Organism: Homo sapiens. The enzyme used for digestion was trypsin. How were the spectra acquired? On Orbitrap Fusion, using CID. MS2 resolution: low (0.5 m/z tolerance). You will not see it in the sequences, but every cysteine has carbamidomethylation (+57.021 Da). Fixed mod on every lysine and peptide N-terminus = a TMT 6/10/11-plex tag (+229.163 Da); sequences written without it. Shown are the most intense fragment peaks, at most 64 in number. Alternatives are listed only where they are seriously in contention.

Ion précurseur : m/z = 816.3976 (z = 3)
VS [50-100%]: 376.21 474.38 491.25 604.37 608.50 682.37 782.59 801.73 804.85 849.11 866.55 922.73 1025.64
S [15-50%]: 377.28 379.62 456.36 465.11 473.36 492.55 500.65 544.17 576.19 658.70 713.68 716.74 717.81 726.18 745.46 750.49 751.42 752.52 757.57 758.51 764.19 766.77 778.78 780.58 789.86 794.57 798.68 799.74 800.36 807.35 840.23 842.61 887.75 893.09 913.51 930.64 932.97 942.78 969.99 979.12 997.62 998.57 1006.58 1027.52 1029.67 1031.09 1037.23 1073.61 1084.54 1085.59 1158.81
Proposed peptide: ATSSHFSASEESMDFLDK (0.99)
Modified residues: only the fixed ones; Backbone bonds with an ion: 10 of 17; Neutral mass: 2446.171 Da; Order taken from the database: A1-S4, H5-F6, A8-E11
Interpreted peaks:
b15^2 922.73
b14^2 849.11
y1 376.21
b11^2 682.37
y2 491.25
y5 866.55
b7^2 474.38
y3 604.37
b12^2 726.18
y4 751.42
y6 997.62
b16^2 979.12
y12^2 794.57
b15-H2O^2 913.51
y1 13C 377.28
y7 1084.54
y6 13C 998.57
y4 13C 752.52
b4 576.19
b16-H2O^2 969.99
b17-H2O^2 1027.52